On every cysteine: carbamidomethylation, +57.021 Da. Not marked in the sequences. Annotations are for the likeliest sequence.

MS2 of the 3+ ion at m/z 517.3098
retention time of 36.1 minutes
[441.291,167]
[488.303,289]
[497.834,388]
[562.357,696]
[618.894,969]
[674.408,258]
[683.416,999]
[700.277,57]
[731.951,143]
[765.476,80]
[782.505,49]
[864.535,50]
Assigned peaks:
782.505	y7
441.291	y8^2+
497.834	y9^2+
562.357	y10^2+
618.894	y11^2+
683.416	y12^2+
731.951	y13^2+
488.303	y13^3+
765.476	y7-NH3
864.535	y8-NH3
674.408	y12-H2O^2+
Likeliest peptide: SPELEIVAAVRLPR
Match confidence: 0.99
Other contenders: none close
Mods: none
Chemical formula: C69H120N20O20
Monoisotopic mass: 1548.8988 Da
Mass error: +5.7 ppm
Cleavages seen: 7 of 13

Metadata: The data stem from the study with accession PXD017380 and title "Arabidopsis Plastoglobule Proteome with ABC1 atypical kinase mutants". The biological material was derived from Arabidopsis thaliana. The digestion used trypsin. MS used: Q Exactive.